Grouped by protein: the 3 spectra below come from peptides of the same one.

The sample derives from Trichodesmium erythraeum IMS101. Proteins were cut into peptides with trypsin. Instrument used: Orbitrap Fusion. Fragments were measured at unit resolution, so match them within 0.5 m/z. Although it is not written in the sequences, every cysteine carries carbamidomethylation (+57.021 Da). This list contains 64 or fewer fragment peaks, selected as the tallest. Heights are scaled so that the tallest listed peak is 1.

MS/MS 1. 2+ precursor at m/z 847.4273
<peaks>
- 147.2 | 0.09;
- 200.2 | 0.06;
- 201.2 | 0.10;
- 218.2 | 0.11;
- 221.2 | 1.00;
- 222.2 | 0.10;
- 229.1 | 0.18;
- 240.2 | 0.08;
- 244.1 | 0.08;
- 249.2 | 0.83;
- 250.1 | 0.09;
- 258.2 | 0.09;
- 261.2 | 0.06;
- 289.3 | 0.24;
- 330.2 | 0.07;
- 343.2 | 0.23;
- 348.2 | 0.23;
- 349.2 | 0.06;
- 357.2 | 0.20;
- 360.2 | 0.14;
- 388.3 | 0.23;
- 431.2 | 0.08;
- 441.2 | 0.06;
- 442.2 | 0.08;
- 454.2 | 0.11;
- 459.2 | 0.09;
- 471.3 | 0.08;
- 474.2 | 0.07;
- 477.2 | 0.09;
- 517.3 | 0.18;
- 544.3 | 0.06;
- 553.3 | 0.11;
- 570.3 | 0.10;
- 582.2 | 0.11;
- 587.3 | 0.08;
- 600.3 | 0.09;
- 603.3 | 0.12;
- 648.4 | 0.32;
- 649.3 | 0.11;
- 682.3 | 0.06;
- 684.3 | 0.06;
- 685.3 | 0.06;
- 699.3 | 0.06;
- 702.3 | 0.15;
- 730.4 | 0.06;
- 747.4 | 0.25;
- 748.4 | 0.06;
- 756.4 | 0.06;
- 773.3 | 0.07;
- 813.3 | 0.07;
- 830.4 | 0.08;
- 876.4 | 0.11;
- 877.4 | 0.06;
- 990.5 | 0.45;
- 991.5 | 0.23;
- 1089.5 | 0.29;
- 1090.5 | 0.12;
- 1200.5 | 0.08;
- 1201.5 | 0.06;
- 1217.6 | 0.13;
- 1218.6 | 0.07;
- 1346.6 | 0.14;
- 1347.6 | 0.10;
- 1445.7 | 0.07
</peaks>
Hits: {"TFVEQVNEVMEVAAK": "very strong, 99%"}
Fragment ions: 147.2 -> y1, 200.2 -> y2-18, 201.2 -> y2-17, 218.2 -> y2, 221.2 -> a2, 249.2 -> b2, 289.3 -> y3, 330.2 -> b3-18, 348.2 -> b3, 388.3 -> y4, 459.2 -> b4-18, 477.2 -> b4, 517.3 -> y5, 587.3 -> b5-18, 648.4 -> y6, 649.3 -> y6 isotope, 730.4 -> y7-17, 747.4 -> y7, 748.4 -> y7 isotope, 876.4 -> y8, 877.4 -> y8 isotope, 990.5 -> y9, 991.5 -> y9 isotope, 1089.5 -> y10, 1090.5 -> y10 isotope, 1200.5 -> y11-17, 1201.5 -> y11-17 isotope, 1217.6 -> y11, 1218.6 -> y11 isotope, 1346.6 -> y12, 1347.6 -> y12 isotope, 1445.7 -> y13

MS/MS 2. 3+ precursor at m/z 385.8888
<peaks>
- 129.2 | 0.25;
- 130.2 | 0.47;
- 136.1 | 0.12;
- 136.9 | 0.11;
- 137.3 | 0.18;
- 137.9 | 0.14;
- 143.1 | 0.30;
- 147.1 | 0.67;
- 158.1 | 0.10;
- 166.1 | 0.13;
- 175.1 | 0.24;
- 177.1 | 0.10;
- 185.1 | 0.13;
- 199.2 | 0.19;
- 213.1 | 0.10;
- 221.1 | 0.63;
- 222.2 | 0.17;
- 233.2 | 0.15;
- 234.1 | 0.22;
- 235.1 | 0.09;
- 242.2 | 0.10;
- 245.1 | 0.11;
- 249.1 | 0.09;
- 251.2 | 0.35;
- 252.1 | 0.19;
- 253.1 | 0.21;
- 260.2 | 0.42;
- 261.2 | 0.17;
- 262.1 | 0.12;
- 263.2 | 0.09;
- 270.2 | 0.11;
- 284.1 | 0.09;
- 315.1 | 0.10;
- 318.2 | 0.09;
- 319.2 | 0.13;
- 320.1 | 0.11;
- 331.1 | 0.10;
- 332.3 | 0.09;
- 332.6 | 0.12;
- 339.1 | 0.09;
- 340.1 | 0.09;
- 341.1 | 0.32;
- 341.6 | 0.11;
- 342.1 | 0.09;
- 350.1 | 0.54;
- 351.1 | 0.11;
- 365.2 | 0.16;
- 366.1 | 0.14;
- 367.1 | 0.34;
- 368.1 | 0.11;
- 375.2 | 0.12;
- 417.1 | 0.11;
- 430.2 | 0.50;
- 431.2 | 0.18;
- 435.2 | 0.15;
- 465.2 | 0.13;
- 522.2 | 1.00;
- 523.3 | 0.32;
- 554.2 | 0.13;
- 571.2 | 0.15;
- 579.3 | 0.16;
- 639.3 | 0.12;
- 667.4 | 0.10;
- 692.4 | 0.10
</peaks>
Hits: {"VIHDNFGIIK": "very strong, 99%"}
Fragment ions: 147.1 -> y1, 185.1 -> a2, 213.1 -> b2, 233.2 -> b4^2+, 242.2 -> y2-18, 260.2 -> y2, 350.1 -> b3, 351.1 -> b3 isotope, 430.2 -> y4, 431.2 -> y4 isotope, 465.2 -> b4, 579.3 -> b5

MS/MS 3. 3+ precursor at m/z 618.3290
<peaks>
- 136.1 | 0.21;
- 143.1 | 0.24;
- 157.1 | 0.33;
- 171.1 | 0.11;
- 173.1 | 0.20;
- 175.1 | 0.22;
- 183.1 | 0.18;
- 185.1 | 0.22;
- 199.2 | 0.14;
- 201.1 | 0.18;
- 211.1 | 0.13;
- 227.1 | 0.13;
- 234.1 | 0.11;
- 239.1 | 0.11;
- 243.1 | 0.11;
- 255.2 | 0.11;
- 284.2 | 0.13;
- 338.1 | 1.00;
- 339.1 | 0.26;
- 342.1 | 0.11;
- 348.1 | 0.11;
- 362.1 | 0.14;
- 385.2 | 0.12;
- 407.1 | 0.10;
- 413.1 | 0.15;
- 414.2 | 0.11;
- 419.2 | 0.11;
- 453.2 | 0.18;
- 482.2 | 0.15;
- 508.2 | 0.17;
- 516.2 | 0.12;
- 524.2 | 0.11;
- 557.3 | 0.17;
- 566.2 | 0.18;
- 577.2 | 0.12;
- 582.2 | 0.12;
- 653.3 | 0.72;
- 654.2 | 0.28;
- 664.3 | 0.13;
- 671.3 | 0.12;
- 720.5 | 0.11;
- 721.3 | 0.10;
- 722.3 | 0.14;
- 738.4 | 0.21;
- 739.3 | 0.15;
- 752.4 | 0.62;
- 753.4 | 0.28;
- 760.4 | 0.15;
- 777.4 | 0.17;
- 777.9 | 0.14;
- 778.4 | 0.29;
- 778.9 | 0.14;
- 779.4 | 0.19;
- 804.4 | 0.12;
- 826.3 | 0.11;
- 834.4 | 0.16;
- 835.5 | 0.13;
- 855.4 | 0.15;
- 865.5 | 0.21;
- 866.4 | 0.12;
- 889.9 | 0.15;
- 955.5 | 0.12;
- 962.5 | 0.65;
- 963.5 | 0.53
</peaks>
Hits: {"GIIEYSDLPLVSIDYR": "very strong, 99%"}
Fragment ions: 136.1 -> imm. Y, 143.1 -> a2, 157.1 -> y1-18, 171.1 -> b2, 175.1 -> y1, 227.1 -> y3^2+, 284.2 -> b3, 338.1 -> y2, 385.2 -> a4, 413.1 -> b4, 453.2 -> y3, 566.2 -> y4, 653.3 -> y5, 654.2 -> y5 isotope, 752.4 -> y6, 753.4 -> y6 isotope, 760.4 -> b7-18, 778.4 -> b7, 865.5 -> y7, 866.4 -> y7 isotope, 962.5 -> y8

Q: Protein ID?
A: Glyceraldehyde-3-phosphate dehydrogenase (Tery_4030, Q10XH6).

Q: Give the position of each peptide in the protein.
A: VIHDNFGIIK (166-175), TFVEQVNEVMEVAAK (255-269), GIIEYSDLPLVSIDYR (274-289).

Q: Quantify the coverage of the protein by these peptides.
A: Coverage = 41/339 residues = 12%.